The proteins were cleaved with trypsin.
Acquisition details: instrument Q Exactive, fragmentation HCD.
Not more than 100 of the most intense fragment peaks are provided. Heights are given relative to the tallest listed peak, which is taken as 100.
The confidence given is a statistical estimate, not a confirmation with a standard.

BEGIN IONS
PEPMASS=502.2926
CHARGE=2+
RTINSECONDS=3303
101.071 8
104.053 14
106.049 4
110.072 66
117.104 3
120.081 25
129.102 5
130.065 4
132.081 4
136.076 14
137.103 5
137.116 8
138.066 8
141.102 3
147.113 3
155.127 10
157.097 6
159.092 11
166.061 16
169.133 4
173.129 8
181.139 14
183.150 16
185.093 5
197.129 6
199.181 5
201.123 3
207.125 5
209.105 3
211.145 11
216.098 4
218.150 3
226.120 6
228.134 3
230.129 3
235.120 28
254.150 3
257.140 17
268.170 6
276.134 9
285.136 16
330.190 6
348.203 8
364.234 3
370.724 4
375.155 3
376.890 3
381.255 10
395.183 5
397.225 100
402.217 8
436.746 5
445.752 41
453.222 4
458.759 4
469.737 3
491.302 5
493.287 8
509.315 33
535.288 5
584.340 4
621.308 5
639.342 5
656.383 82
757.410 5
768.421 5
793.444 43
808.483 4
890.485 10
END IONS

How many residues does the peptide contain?
8 residues.

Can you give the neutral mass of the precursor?
The neutral mass is 1002.571 Da, from (m/z − 1.00728) × 2.

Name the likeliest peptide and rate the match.
  LPHFQLSR[+6.0201] (very high, 99%)

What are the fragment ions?
| m/z | ion |
|---|---|
| 101.071 | imm Q |
| 110.072 | imm H |
| 120.081 | imm F |
| 173.129 | int LS-CO |
| 181.139 | y1 |
| 183.150 | a2 |
| 201.123 | int LS |
| 207.125 | int PH-CO |
| 211.145 | b2 |
| 235.120 | int PH |
| 257.140 | int HF-CO |
| 268.170 | y2 |
| 276.134 | int FQ |
| 285.136 | int HF |
| 330.190 | b3-H2O |
| 348.203 | b3 |
| 381.255 | y3 |
| 397.225 | y6++ |
| 436.746 | y7-H2O++ |
| 445.752 | y7++ |
| 491.302 | y4-H2O |
| 493.287 | prec-H2O++ |
| 509.315 | y4 |
| 656.383 | y5 |
| 793.444 | y6 |